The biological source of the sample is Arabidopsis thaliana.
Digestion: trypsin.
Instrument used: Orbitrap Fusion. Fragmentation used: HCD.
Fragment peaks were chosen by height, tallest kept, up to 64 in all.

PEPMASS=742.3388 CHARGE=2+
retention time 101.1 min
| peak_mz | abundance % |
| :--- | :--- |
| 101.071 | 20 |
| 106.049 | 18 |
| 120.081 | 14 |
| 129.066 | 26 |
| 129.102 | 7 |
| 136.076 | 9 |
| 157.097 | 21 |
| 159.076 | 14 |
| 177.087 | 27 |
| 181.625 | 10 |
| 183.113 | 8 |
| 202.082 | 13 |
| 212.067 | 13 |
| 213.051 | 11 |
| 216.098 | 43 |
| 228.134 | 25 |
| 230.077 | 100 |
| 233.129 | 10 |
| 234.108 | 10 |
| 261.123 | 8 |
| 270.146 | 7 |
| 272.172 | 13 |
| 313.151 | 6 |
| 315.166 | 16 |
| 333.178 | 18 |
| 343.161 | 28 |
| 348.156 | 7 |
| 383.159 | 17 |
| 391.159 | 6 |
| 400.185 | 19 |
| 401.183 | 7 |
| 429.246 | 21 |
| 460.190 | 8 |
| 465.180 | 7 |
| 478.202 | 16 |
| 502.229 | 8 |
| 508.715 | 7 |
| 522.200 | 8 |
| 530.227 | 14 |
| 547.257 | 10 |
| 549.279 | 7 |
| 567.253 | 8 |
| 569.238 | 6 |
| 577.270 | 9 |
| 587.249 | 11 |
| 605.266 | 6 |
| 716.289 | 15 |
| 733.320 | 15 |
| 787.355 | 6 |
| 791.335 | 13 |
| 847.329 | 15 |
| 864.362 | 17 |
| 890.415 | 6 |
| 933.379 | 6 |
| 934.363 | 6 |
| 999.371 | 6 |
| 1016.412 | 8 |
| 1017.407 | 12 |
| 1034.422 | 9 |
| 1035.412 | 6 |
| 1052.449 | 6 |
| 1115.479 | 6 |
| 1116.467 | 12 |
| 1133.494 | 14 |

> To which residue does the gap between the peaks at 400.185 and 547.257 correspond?
Subtraction gives 147.072, which matches the residue mass of phenylalanine (F) (147.068).

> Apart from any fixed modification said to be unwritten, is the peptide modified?
The answer is no.

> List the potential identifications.
DNLGFGEMSTVVGAS
Confidence: very high
Other contenders: none

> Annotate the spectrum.
- b2, 230.077
- y3-18, 216.098
- b3, 343.161
- y2, 177.087
- internal-GA, 129.066
- internal-NL, 228.134
- internal-VG, 157.097
- internal-GA-28, 101.071
- b4, 400.185
- y1, 106.049
- y4, 333.178
- b4-17, 383.159
- b8, 864.362
- a3, 315.166
- b7-17, 716.289
- b8-17, 847.329
- b7, 733.320
- imm. F, 120.081
- b11-18, 1133.494
- y2-18, 159.076
- b5-17, 530.227
- b2-18, 212.067
- a2, 202.082
- b6-17, 587.249
- b2-17, 213.051
- b5, 547.257
- y3, 234.108
- b10-18, 1034.422
- internal-FGEM, 465.180
- internal-VG-28, 129.102
- b9-17, 934.363
- b10, 1052.449
- b10-17, 1035.412
- b9-18, 933.379

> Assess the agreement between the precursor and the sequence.
The calculated m/z comes out at 742.3403, for an error of -2.0 ppm.

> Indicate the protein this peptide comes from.
Mitochondrial dicarboxylate/tricarboxylate transporter DTC (DTC, Q9C5M0), residues 197 to 211 (not unique: other genes encoding it, 1).

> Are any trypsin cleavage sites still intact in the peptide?
No missed cleavages.